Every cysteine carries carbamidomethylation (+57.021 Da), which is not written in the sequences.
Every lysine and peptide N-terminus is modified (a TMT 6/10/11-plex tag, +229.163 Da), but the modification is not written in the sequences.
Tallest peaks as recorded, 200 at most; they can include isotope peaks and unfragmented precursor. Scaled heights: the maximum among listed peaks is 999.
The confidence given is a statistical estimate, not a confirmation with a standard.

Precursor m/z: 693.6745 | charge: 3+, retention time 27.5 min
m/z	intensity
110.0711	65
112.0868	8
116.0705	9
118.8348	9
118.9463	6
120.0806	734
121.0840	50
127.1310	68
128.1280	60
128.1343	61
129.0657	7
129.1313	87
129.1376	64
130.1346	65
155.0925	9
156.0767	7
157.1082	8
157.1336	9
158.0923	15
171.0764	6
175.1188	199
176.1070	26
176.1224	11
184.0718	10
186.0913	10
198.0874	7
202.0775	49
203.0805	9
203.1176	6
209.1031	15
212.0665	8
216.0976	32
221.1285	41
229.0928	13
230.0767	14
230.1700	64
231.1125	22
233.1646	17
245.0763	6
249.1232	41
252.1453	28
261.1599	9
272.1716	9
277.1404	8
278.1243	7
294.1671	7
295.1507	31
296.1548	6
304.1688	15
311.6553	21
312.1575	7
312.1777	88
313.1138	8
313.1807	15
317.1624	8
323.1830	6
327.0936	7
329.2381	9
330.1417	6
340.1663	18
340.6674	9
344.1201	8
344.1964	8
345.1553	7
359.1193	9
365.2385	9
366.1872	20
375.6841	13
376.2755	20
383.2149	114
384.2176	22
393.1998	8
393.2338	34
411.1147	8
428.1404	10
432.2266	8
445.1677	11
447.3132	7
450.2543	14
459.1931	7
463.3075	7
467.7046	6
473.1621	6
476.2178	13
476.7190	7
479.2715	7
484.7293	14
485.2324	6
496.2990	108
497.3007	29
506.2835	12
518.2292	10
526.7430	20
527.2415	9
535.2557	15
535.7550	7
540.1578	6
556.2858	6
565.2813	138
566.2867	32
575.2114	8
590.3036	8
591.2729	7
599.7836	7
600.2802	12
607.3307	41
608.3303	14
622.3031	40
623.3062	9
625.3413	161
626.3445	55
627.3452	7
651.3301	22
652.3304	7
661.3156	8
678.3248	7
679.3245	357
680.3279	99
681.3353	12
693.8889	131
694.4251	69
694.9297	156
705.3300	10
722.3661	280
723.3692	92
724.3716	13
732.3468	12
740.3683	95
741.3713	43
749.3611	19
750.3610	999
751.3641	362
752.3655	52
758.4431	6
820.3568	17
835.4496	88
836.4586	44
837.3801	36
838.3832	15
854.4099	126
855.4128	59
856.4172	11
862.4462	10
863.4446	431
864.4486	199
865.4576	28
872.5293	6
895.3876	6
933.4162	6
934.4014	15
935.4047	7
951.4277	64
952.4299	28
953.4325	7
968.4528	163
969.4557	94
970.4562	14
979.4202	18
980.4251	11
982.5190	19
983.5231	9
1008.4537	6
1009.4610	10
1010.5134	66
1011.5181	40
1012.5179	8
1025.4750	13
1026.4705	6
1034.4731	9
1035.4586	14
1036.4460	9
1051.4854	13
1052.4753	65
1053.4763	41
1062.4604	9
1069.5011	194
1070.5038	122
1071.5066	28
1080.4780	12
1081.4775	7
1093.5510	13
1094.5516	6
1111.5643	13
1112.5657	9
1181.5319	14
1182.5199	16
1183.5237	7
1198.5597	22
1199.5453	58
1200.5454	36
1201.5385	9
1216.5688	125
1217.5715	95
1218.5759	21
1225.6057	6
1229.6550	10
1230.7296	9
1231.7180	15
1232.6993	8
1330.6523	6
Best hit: YGDGGAIFTNNDELAHR (0.99)
Monoisotopic mass: 2078.0020 Da; Share of listed intensity explained: 87%; Backbone bonds with an ion: 16 of 16; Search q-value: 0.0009
Matched peaks: 110.0711 -> H immonium, 112.0868 -> R-NH3 immonium, 120.0806 -> F immonium, 121.0840 -> F immonium M+1, 127.1310 -> tag reporter, 128.1280 -> tag reporter, 128.1343 -> tag reporter, 129.0657 -> int(GA), 129.1313 -> tag reporter, 129.1376 -> tag reporter, 130.1346 -> tag reporter, 157.1082 -> y1-H2O, 158.0923 -> y1-NH3, 175.1188 -> y1, 176.1224 -> y1 M+1, 198.0874 -> int(TN-H2O), 209.1031 -> int(AH), 216.0976 -> int(TN), 221.1285 -> int(FT-CO), 229.0928 -> int(NN), 230.0767 -> int(ND), 230.1700 -> intact tag, 231.1125 -> int(FT-H2O), 233.1646 -> int(IF-CO), 245.0763 -> int(DE), 249.1232 -> int(FT), 261.1599 -> int(IF), 294.1671 -> y2-H2O, 295.1507 -> y2-NH3, 296.1548 -> y2-NH3 M+1, 304.1688 -> y5-H2O++, 312.1777 -> y2, 313.1807 -> y2 M+1, 330.1417 -> int(TNN), 344.1201 -> int(NND), 359.1193 -> int(NDE), 365.2385 -> a1, 366.1872 -> y3-NH3, 383.2149 -> y3, 384.2176 -> y3 M+1, 393.2338 -> b1, 445.1677 -> int(TNND), 450.2543 -> b2, 473.1621 -> int(NNDE), 476.2178 -> y8-NH3++, 476.7190 -> y8-NH3++ M+1, 479.2715 -> y4-NH3, 484.7293 -> y8++, 485.2324 -> y8++ M+1, 496.2990 -> y4, 497.3007 -> y4 M+1, 526.7430 -> y9-NH3++, 527.2415 -> y9-NH3++ M+1, 535.2557 -> y9++, 535.7550 -> y9++ M+1, 565.2813 -> b3, 566.2867 -> b3 M+1, 599.7836 -> y10-H2O++, 600.2802 -> y10-NH3++, 607.3307 -> y5-H2O, 608.3303 -> y5-H2O M+1, 622.3031 -> b4, 623.3062 -> b4 M+1, 625.3413 -> y5, 626.3445 -> y5 M+1, 627.3452 -> y5 M+2, 651.3301 -> a5, 652.3304 -> a5 M+1, 661.3156 -> b5-H2O, 679.3245 -> b5, 680.3279 -> b5 M+1, 681.3353 -> b5 M+2, 722.3661 -> a6, 723.3692 -> a6 M+1, 724.3716 -> a6 M+2, 732.3468 -> b6-H2O, 740.3683 -> y6, 741.3713 -> y6 M+1, 749.3611 -> y14-NH3++, 750.3610 -> b6, 751.3641 -> b6 M+1, 752.3655 -> b6 M+2, 835.4496 -> a7, 836.4586 -> a7 M+1, 837.3801 -> y7-NH3, 838.3832 -> y7-NH3 M+1, 854.4099 -> y7, 855.4128 -> y7 M+1, 856.4172 -> y7 M+2, 863.4446 -> b7, 864.4486 -> b7 M+1, 865.4576 -> b7 M+2, 951.4277 -> y8-NH3, 952.4299 -> y8-NH3 M+1, 953.4325 -> y8-NH3 M+2, 968.4528 -> y8, 969.4557 -> y8 M+1, 970.4562 -> y8 M+2, 982.5190 -> a8, 983.5231 -> a8 M+1, 1010.5134 -> b8, 1011.5181 -> b8 M+1, 1012.5179 -> b8 M+2, 1051.4854 -> y9-H2O, 1052.4753 -> y9-NH3, 1053.4763 -> y9-NH3 M+1, 1069.5011 -> y9, 1070.5038 -> y9 M+1, 1071.5066 -> y9 M+2, 1093.5510 -> b9-H2O, 1094.5516 -> b9-H2O M+1, 1111.5643 -> b9, 1112.5657 -> b9 M+1, 1198.5597 -> y10-H2O, 1199.5453 -> y10-NH3, 1200.5454 -> y10-NH3 M+1, 1201.5385 -> y10-NH3 M+2, 1216.5688 -> y10, 1217.5715 -> y10 M+1, 1218.5759 -> y10 M+2, 1225.6057 -> b10

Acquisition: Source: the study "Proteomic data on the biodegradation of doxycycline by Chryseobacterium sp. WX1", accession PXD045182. The origin of the sample is Chryseobacterium sp. P567. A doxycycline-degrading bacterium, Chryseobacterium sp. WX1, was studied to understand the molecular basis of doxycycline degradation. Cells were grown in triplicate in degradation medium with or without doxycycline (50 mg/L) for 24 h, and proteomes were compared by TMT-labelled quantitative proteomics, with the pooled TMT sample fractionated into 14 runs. Conditions of this sample: strain: WX1; material: cells; time: 24 h; medium: doxycycline degradation medium. The protease used was trypsin. Fragment spectra were generated by HCD and measured on Orbitrap Exploris 480.